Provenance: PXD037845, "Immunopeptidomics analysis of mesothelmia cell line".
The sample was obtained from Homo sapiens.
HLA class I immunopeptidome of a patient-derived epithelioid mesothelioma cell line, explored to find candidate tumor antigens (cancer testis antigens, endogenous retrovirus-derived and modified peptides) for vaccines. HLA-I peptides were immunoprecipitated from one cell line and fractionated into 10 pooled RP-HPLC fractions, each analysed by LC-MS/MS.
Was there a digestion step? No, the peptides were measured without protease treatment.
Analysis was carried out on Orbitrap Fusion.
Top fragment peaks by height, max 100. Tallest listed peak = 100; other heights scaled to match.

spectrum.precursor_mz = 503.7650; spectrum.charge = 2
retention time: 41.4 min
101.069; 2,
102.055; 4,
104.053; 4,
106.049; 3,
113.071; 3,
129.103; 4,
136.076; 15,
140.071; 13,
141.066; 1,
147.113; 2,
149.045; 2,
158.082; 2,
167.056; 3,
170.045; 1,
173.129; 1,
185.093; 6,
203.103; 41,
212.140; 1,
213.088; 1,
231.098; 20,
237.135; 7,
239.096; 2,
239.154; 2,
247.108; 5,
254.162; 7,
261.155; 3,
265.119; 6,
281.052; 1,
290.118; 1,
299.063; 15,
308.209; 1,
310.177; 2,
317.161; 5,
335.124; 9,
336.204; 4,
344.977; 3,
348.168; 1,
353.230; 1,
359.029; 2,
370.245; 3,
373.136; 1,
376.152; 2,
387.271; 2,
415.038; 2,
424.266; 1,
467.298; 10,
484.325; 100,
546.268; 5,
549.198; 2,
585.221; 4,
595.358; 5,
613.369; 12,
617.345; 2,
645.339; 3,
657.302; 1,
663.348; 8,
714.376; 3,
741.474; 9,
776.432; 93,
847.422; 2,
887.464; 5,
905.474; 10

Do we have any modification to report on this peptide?
None.

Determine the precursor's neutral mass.
By the relation M = (m/z − 1.00728) × 2, M is 1005.515 Da.

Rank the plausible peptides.
TEYEPRVI (very strong, 99%)

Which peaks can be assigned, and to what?
387.271: y3 +RVI; 484.325: y4 +P; 613.369: y5 +E; 776.432: y6 +Y; 905.474: y7 +E; 231.098: b2 +TE; 370.245: y3-NH3; 467.298: y4-NH3; 595.358: y5-H2O; 887.464: y7-H2O; 213.088: b2-H2O; 376.152: b3-H2O; 203.103: a2; 254.162: int(PR); 353.230: int(PRV); 546.268: int(YEPR); 102.055: immonium E; 136.076: immonium Y